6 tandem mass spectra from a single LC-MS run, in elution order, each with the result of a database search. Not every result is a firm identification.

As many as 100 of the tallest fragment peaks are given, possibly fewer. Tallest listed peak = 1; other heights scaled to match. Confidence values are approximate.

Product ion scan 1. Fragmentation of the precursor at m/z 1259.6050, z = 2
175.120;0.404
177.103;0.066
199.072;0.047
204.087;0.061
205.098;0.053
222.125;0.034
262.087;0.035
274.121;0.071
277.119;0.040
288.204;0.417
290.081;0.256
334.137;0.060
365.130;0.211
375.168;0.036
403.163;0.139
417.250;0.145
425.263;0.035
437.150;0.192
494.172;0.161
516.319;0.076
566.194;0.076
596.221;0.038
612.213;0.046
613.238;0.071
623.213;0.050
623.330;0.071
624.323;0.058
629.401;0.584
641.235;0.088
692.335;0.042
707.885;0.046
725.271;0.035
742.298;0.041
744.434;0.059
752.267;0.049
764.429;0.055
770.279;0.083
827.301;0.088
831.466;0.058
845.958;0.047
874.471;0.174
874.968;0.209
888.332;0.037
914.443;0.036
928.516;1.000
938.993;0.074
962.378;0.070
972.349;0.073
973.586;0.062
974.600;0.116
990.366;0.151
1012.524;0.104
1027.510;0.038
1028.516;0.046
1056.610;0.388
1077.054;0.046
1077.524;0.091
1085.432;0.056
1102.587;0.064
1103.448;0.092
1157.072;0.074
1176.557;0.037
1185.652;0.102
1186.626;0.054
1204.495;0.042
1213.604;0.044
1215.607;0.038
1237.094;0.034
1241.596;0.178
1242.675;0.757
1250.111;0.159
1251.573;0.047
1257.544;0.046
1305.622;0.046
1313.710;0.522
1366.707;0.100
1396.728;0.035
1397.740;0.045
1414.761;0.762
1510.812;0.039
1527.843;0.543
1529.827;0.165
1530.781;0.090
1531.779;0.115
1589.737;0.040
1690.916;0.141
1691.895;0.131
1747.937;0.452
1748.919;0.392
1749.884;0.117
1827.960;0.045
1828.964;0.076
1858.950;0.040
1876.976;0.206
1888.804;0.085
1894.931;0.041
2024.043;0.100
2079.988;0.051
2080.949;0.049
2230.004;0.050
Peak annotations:
m/z 175.120: y1
m/z 288.204: y2
m/z 417.250: y3
m/z 516.319: y4
m/z 629.401: y5
m/z 744.434: y6
m/z 831.466: y7
m/z 928.516: y8
m/z 1056.610: y9
m/z 1185.652: y10
m/z 1242.675: y11
m/z 1313.710: y12
m/z 1414.761: y13
m/z 707.885: y13^2
m/z 1527.843: y14
m/z 764.429: y14^2
m/z 1690.916: y15
m/z 845.958: y15^2
m/z 1747.937: y16
m/z 874.471: y16^2
m/z 1876.976: y17
m/z 938.993: y17^2
m/z 2024.043: y18
m/z 1012.524: y18^2
m/z 1077.054: y19^2
m/z 1157.072: y20^2
m/z 205.098: b2
m/z 365.130: b3
m/z 494.172: b4
m/z 641.235: b5
m/z 770.279: b6
m/z 827.301: b7
m/z 990.366: b8
m/z 1103.448: b9
m/z 1204.495: b10
m/z 1888.804: b17
m/z 2230.004: b20
m/z 1397.740: y13-NH3
m/z 1510.812: y14-NH3
m/z 1858.950: y17-H2O
m/z 752.267: b6-H2O
m/z 972.349: b8-H2O
m/z 1085.432: b9-H2O
m/z 1257.544: b11-H2O
m/z 177.103: a2
m/z 962.378: a8
m/z 1250.111: precursor-H2O^2
m/z 262.087: internal C[+57.0215]E-CO
m/z 277.119: internal EF
m/z 290.081: internal C[+57.0215]E
m/z 437.150: internal FC[+57.0215]E
m/z 566.194: internal C[+57.0215]EFE
m/z 874.968: y16^2 iso1
Best candidate: GFC[+57.0215]EFEGYLTAGEKPSDLVEIR via the M+1 peak - confident

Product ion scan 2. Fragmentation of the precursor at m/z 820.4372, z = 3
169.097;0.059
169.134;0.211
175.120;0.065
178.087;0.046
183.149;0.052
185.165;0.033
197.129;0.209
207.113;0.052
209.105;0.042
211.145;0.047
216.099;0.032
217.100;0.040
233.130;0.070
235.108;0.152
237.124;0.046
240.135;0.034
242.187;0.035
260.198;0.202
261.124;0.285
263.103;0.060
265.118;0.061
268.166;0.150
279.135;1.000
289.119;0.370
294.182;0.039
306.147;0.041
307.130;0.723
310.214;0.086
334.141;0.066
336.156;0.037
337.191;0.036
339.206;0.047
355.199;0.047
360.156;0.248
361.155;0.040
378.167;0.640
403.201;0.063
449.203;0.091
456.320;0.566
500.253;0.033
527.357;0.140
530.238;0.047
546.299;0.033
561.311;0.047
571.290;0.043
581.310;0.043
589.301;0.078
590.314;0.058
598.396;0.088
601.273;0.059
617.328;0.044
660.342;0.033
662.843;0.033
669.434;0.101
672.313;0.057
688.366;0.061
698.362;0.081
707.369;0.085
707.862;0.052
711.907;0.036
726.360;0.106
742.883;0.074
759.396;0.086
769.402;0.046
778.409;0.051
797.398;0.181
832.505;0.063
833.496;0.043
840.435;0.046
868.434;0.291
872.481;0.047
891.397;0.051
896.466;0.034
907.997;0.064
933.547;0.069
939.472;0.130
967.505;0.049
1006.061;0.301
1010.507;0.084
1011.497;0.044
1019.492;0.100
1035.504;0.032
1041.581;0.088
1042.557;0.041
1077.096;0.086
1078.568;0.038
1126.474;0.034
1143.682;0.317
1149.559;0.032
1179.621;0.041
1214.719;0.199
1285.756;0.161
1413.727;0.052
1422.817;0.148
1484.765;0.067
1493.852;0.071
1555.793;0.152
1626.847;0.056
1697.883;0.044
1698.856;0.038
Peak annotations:
m/z 260.198: y2
m/z 456.320: y4
m/z 527.357: y5
m/z 598.396: y6
m/z 669.434: y7
m/z 933.547: y9
m/z 1143.682: y11
m/z 1214.719: y12
m/z 1285.756: y13
m/z 1422.817: y14
m/z 711.907: y14^2
m/z 1493.852: y15
m/z 872.481: y17^2
m/z 907.997: y18^2
m/z 1006.061: y20^2
m/z 1041.581: y21^2
m/z 1077.096: y22^2
m/z 307.130: b2
m/z 378.167: b3
m/z 449.203: b4
m/z 242.187: y2-H2O
m/z 289.119: b2-H2O
m/z 360.156: b3-H2O
m/z 1019.492: b10-H2O
m/z 279.135: a2
m/z 169.097: internal AP
m/z 169.134: internal PV-CO
m/z 183.149: internal PL-CO
m/z 197.129: internal PV
m/z 207.113: internal YA-CO
m/z 209.105: internal AH
m/z 211.145: internal PL
m/z 235.108: internal YA
m/z 237.124: internal TY-CO
m/z 240.135: internal AAP
m/z 265.118: internal TY
m/z 268.166: internal APV
m/z 306.147: internal YAA
m/z 310.214: internal PVL
m/z 336.156: internal TYA
m/z 339.206: internal AAPV
m/z 355.199: internal PVAS
m/z 403.201: internal YAAP
m/z 589.301: internal PVASYA
m/z 617.328: internal PLTYAA
Best candidate: [+42.0106]-TYAAPVASYAHAAPLTYAAAPVLK - fairly confident

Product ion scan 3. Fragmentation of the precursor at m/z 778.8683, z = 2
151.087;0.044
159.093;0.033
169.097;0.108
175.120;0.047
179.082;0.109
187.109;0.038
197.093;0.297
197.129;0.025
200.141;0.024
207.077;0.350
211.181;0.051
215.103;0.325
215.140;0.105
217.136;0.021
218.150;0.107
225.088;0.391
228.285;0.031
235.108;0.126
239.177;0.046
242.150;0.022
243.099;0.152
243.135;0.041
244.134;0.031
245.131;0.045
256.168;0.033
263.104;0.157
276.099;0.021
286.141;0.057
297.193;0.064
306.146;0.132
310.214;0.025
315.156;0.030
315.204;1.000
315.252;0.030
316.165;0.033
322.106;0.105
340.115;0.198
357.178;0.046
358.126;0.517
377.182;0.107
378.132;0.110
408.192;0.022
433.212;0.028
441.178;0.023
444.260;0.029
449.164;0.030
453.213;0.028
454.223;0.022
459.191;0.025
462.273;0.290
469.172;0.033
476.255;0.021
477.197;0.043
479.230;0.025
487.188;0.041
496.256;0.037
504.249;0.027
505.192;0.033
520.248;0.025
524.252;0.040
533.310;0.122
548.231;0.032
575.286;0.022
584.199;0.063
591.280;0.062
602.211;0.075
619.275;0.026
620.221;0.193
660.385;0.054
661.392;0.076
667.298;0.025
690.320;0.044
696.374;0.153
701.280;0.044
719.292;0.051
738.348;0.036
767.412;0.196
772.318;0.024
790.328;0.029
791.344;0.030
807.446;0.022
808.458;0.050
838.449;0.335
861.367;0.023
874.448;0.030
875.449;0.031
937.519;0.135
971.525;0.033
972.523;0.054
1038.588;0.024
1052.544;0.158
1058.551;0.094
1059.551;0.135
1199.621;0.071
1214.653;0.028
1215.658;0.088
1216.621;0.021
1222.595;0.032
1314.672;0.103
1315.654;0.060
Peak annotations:
m/z 218.150: y2
m/z 315.204: y3
m/z 462.273: y4
m/z 533.310: y5
m/z 696.374: y6
m/z 767.412: y7
m/z 838.449: y8
m/z 937.519: y9
m/z 1052.544: y10
m/z 1199.621: y11
m/z 243.099: b2
m/z 358.126: b3
m/z 505.192: b4
m/z 620.221: b5
m/z 719.292: b6
m/z 790.328: b7
m/z 861.367: b8
m/z 200.141: y2-H2O
m/z 297.193: y3-H2O
m/z 444.260: y4-H2O
m/z 225.088: b2-H2O
m/z 340.115: b3-H2O
m/z 487.188: b4-H2O
m/z 602.211: b5-H2O
m/z 701.280: b6-H2O
m/z 772.318: b7-H2O
m/z 215.103: a2
m/z 477.197: a4
m/z 169.097: internal PA
m/z 217.136: internal FP-CO
m/z 235.108: internal AY
m/z 242.150: internal VAA
m/z 245.131: internal FP
m/z 263.104: internal DF
m/z 286.141: internal DVA
m/z 306.146: internal AAY
m/z 316.165: internal AFP
m/z 357.178: internal DVAA
m/z 377.182: internal AAYA
m/z 378.132: internal DFD
m/z 433.212: internal FDVA
m/z 453.213: internal AYAF
m/z 479.230: internal YAFP
Best candidate: [+42.0106]-EADFDVAAYAFPAK - leaning

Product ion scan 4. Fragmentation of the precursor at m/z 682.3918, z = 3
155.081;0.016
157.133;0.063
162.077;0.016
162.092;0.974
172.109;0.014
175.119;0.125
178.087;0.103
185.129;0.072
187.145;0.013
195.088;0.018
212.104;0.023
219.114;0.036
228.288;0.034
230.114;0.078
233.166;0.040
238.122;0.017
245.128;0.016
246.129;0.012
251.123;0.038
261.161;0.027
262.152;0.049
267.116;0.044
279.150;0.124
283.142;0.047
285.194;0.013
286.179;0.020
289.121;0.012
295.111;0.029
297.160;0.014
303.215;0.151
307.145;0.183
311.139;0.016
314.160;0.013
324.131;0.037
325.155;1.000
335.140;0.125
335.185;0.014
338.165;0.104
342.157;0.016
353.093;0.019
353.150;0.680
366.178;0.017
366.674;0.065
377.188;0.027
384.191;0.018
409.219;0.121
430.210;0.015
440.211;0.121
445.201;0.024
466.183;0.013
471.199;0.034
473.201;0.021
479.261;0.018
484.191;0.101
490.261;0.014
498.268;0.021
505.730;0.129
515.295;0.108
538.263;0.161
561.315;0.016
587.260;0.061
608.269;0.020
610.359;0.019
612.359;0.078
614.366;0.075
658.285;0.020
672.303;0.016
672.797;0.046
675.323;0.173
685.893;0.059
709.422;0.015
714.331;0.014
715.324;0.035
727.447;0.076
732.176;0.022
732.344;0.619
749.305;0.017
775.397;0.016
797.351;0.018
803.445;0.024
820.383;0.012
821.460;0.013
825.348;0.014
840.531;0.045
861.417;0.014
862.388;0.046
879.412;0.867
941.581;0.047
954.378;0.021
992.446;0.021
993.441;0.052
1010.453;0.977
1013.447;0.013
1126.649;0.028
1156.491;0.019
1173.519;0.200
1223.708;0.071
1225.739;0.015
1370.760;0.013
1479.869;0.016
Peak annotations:
m/z 175.119: y1
m/z 303.215: y2
m/z 515.295: y4
m/z 614.366: y5
m/z 727.447: y6
m/z 840.531: y7
m/z 941.581: y8
m/z 1126.649: y10
m/z 1223.708: y11
m/z 612.359: y11^2
m/z 685.893: y12^2
m/z 185.129: b2
m/z 286.179: b3
m/z 821.460: b7
m/z 498.268: y4-NH3
m/z 803.445: b7-H2O
m/z 157.133: a2
Best candidate: LATQFIFPGQTLLVPDKR via the M+1 peak - fairly confident

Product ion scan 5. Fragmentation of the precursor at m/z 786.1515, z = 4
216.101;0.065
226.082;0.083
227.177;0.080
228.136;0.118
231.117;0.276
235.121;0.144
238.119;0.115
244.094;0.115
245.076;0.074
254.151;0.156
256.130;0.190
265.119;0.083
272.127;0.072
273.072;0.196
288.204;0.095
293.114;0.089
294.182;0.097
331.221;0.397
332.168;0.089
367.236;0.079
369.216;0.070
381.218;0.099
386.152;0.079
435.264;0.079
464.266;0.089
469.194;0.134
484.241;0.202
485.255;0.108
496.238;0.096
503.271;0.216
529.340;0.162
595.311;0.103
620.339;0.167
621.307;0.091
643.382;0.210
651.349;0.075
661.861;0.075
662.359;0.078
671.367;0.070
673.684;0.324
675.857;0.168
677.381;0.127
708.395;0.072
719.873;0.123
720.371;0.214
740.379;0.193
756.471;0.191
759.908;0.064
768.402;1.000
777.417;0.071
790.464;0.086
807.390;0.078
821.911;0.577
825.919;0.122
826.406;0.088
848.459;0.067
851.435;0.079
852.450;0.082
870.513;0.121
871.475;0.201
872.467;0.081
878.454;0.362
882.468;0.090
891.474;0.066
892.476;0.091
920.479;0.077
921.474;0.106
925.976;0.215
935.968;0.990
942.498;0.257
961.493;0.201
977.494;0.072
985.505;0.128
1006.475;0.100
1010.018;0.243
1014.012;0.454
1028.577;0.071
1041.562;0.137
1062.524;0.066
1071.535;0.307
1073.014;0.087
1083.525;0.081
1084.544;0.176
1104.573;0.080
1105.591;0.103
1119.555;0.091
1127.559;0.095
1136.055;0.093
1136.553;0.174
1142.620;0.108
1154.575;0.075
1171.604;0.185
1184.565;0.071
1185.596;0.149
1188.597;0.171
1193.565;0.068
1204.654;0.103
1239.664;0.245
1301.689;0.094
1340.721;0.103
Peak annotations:
m/z 331.221: y2
m/z 503.271: y4
m/z 675.857: y11^2
m/z 740.379: y12^2
m/z 821.911: y13^2
m/z 878.454: y14^2
m/z 935.968: y15^2
m/z 985.505: y16^2
m/z 1014.012: y17^2
m/z 1071.535: y18^2
m/z 1136.055: y19^2
m/z 529.340: b5
m/z 643.382: b7
m/z 756.471: b8
m/z 870.513: b9
m/z 1171.604: b12
m/z 485.255: y4-H2O
m/z 1006.475: y8-NH3
m/z 1119.555: y9-NH3
m/z 1062.524: y18-H2O^2
m/z 1184.565: y20-NH3^2
m/z 1154.575: b12-NH3
m/z 228.136: internal GGL
m/z 272.127: internal DGV
m/z 1136.553: y19^2 iso1
Best candidate: KVTTVGGLNEDGVDIYETIILEYDGDRR via the M+1 peak - confident

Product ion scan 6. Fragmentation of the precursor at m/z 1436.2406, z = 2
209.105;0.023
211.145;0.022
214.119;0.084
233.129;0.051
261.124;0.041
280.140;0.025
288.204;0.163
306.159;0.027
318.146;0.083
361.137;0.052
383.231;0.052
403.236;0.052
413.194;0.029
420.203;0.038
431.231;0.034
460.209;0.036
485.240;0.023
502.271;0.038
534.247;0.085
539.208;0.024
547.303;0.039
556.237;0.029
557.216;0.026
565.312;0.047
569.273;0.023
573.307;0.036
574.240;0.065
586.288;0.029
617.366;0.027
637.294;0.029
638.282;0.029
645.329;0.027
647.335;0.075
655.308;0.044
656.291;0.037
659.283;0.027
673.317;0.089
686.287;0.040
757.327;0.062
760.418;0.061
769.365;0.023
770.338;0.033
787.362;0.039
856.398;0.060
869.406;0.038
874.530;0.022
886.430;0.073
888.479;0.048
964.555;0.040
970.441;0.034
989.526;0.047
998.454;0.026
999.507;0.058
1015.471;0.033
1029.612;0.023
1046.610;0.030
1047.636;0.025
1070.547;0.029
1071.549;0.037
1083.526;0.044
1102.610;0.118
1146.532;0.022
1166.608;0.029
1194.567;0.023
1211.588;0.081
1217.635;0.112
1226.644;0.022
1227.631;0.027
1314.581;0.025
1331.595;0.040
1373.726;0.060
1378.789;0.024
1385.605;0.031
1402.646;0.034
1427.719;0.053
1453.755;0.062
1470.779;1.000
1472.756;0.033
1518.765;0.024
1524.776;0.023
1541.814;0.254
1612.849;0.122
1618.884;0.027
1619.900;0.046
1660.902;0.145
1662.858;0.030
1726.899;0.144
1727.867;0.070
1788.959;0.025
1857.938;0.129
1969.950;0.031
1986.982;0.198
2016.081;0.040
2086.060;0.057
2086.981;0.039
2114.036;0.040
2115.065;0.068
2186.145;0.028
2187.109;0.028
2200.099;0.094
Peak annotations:
m/z 288.204: y2
m/z 403.236: y3
m/z 617.366: y5
m/z 964.555: y8
m/z 1166.608: y10
m/z 1660.902: y15
m/z 1788.959: y16
m/z 2016.081: y18
m/z 686.287: b6
m/z 757.327: b7
m/z 856.398: b8
m/z 970.441: b9
m/z 1083.526: b10
m/z 1211.588: b11
m/z 1194.567: b11-NH3
m/z 1427.719: precursor-NH3^2
Best candidate: N[+0.9840]GVYNHAVNLQPGQLVSDFTVTIDIR - leaning / NGVYN[+0.9840]HAVNLQPGQLVSDFTVTIDIR - doubtful
Positional isomers that this scan does not fully resolve.

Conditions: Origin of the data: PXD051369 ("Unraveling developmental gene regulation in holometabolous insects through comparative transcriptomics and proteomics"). Origin (species): Bombyx mori. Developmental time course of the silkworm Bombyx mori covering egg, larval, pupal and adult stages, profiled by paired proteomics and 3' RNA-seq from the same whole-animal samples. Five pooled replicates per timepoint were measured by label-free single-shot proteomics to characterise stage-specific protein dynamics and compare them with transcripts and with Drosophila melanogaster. The sample: material: whole animal; time: pupa, day 3 post-pupation; stage: pupa. The sample was digested using trypsin. Measured on Orbitrap Exploris 480 (HCD).